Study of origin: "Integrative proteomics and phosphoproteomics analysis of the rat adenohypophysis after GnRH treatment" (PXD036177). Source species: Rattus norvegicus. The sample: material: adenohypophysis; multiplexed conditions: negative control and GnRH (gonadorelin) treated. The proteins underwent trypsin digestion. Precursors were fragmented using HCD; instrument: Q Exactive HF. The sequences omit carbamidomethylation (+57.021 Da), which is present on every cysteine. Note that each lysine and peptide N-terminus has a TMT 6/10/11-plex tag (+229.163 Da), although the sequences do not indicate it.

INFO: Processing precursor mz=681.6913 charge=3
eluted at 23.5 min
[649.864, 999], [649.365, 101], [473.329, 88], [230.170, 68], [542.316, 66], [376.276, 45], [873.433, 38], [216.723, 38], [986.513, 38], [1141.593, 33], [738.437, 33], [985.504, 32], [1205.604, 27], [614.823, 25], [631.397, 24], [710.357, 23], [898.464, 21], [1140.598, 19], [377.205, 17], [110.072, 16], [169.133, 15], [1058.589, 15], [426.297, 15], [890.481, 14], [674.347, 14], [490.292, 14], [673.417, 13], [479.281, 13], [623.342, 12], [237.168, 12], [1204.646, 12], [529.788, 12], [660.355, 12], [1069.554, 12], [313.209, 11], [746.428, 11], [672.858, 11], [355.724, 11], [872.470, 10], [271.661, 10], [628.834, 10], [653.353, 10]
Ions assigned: 376.276 = y1, 473.329 = y2, 237.168 = y2++, 631.397 = y4, 746.428 = y5, 890.481 = y7, 529.788 = y9++, 542.316 = b3, 738.437 = b5, 898.464 = b6, 985.504 = b7, 872.470 = y7-H2O, 230.170 = cleaved tag, 986.513 = b7 isotope
ID: SPQPVCSPAGSDGTPK 99%
Elemental formula: C81[13C]8H145N21[15N]2O29S; Theoretical neutral mass: 2042.0508 Da; Mass error: +0.6 ppm; Explained intensity: 24%; Cleavages seen: 9 of 15; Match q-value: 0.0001; Source protein: Nipped-B protein (Nipbl, A0A0G2K0J4); Protein positions: 274-289; Species: Rattus norvegicus